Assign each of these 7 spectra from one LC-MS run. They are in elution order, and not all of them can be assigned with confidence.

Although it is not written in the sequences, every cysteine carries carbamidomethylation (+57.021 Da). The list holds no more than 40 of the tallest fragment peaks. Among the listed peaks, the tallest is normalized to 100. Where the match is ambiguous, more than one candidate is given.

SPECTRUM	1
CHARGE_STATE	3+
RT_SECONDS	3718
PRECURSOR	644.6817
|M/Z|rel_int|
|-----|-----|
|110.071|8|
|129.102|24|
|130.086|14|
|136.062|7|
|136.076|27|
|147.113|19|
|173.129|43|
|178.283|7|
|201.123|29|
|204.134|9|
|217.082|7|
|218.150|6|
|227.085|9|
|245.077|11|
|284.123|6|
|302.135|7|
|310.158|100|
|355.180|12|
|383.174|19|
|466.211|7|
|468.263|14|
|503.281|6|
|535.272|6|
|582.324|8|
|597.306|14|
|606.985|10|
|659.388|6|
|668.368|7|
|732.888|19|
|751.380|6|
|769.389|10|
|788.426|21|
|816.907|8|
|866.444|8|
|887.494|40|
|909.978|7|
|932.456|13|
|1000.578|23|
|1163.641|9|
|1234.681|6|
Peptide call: LK[Biotin]ETAYIVERPSTAK
Estimated confidence: highly likely
Modifications: biotinylation on K2 | Chemical formula: C86H142N22O26S | Theoretical neutral mass: 1931.0186 Da
Peak identities:
- y1-18, 129.102
- y1-17, 130.086
- imm. Y, 136.076
- y1, 147.113
- y2-17, 201.123
- y2, 218.150
- internal ETA-18, 284.123
- internal ETA, 302.135
- b2, 468.263
- y5, 503.281
- y10(2+), 582.324
- b3, 597.306
- y14(3+), 606.985
- y6, 659.388
- y12(2+), 668.368
- y13(2+), 732.888
- b5-18, 751.380
- b5, 769.389
- y7, 788.426
- y8, 887.494
- y14(2+), 909.978
- b6, 932.456
- y9, 1000.578
- y10, 1163.641
- y11, 1234.681

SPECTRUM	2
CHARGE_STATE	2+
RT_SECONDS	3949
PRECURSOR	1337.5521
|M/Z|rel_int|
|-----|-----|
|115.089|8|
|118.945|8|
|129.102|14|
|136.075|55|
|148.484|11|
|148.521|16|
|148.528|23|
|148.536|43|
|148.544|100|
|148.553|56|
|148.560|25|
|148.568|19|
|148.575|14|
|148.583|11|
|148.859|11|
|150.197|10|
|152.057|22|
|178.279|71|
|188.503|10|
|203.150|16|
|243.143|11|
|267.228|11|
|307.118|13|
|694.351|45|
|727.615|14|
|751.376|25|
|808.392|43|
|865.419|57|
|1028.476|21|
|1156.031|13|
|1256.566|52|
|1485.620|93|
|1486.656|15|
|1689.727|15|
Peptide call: GSYGGGDGGYNGFGGDGGNYGGGPGYSSR[Dimethyl]
Estimated confidence: about even
Peak identities:
- imm. Y, 136.075
- y1, 203.150
- y6, 694.351
- y7, 751.376
- y8, 808.392
- y9, 865.419
- y10, 1028.476
- y13, 1256.566
- y16, 1485.620
- y18, 1689.727

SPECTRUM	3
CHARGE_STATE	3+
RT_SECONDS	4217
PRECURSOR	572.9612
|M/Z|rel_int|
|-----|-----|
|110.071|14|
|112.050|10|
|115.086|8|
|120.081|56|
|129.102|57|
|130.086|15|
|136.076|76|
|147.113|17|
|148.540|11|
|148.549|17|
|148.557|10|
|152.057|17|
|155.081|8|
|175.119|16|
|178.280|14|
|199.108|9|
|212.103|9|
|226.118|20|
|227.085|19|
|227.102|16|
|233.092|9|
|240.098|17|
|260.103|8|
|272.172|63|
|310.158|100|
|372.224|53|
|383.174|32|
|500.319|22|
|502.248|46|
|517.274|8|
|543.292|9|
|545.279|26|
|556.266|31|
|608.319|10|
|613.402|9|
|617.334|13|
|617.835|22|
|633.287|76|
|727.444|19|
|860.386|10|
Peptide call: FK[Biotin]MPEMNIKPQK
Estimated confidence: highly likely
Modifications: biotinylation on K2 | Chemical formula: C77H125N19O19S3 | Theoretical neutral mass: 1715.8561 Da
Peak identities:
- imm. F, 120.081
- y1-18, 129.102
- y1-17, 130.086
- y1, 147.113
- y3, 372.224
- y4, 500.319
- b2, 502.248
- y10(2+), 608.319
- y5, 613.402
- b3, 633.287
- y6, 727.444

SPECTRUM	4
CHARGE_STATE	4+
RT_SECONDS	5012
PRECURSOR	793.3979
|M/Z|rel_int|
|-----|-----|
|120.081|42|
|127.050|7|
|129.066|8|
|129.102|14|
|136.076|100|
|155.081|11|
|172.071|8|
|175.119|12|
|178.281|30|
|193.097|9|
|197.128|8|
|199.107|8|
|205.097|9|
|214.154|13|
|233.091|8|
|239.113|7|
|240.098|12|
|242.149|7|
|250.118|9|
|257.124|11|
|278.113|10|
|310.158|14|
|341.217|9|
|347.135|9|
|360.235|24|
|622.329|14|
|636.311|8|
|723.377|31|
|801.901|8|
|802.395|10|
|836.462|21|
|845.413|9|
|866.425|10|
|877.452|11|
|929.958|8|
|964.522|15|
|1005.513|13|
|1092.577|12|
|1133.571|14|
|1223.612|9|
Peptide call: QLFYK[Biotin]RPDFAQQQAMQQLTFDGKR
Estimated confidence: less likely
Peak identities:
- imm. F, 120.081
- imm. Y, 136.076
- y1, 175.119
- a2, 214.154
- b2, 242.149
- internal QQ, 257.124
- y3, 360.235
- y5, 622.329
- y6, 723.377
- b11-18(2+), 801.901
- b11-17(2+), 802.395
- y7, 836.462
- b12-17(2+), 866.425
- b13-18(2+), 929.958
- y8, 964.522
- y9, 1092.577
- y10, 1223.612

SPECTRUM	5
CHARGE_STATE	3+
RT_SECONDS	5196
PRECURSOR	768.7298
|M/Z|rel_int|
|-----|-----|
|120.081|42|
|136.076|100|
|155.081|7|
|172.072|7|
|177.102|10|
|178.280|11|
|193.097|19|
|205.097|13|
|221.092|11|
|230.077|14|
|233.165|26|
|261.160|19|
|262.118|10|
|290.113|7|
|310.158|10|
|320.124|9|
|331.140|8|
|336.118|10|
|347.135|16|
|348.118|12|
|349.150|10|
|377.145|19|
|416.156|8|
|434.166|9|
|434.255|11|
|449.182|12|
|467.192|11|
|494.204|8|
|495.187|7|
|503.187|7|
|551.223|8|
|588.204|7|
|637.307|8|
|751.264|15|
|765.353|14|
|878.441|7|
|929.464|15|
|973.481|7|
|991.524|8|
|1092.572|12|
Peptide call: LFVSPANEK[Biotin]TLLSEDMRK
Estimated confidence: less likely
Peak identities:
- imm. F, 120.081
- a2, 233.165
- b2, 261.160
- y3, 434.255
- y6, 765.353
- y7, 878.441
- y14(2+), 929.464
- y8, 991.524
- y9, 1092.572

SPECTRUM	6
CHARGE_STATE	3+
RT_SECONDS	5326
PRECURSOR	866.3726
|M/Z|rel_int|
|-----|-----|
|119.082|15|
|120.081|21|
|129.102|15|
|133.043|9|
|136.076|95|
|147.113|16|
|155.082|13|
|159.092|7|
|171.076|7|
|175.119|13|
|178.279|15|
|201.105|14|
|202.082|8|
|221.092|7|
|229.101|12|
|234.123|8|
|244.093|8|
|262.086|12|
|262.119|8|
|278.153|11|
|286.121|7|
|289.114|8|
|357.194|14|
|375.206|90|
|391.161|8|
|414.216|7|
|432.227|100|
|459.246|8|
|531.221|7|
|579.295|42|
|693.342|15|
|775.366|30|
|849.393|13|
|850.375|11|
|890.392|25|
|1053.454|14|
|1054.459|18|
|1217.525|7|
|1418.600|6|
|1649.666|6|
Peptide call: TCENFLALCASNYYN[Deamidated]GCVFHR
Estimated confidence: highly likely
Modifications: deamidation on N15 | Chemical formula: C112H161N31O35S3 | Theoretical neutral mass: 2596.0934 Da
Peak identities:
- imm. F, 120.081
- imm. C(cam), 133.043
- imm. Y, 136.076
- y1, 175.119
- b2, 262.086
- internal ENF, 391.161
- y3, 459.246
- y6, 775.366
- y7, 890.392
- y8, 1053.454
- y8 isotope, 1054.459

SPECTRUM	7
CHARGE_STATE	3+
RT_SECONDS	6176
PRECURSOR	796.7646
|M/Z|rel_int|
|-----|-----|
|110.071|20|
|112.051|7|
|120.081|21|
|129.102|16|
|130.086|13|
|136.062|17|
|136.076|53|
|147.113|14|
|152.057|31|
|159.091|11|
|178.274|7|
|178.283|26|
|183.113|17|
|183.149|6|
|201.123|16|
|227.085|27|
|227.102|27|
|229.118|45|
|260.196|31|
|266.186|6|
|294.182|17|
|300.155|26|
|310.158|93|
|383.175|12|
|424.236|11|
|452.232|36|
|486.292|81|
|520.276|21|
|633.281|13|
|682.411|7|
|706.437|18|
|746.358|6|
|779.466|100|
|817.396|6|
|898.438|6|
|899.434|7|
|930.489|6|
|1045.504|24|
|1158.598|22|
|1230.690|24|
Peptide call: LDALSNFHFIPK[Biotin]PPVPEIK
Estimated confidence: highly likely
Modifications: biotinylation on K12 | Chemical formula: C114H174N26O28S | Theoretical neutral mass: 2387.2712 Da
Peak identities:
- imm. H, 110.071
- imm. F, 120.081
- y1-18, 129.102
- y1-17, 130.086
- y1, 147.113
- a2, 201.123
- internal PE, 227.102
- b2, 229.118
- y2, 260.196
- internal PPV, 294.182
- b3, 300.155
- internal PK[Biotin]-28, 424.236
- internal PK[Biotin], 452.232
- y4, 486.292
- internal PPVPE, 520.276
- y6, 682.411
- y7, 779.466
- b8, 898.438
- b9, 1045.504
- b10, 1158.598
- y9, 1230.690

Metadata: Source organism: Mus musculus. The protease used was trypsin. Spectra were acquired by HCD fragmentation; the instrument was LTQ Orbitrap.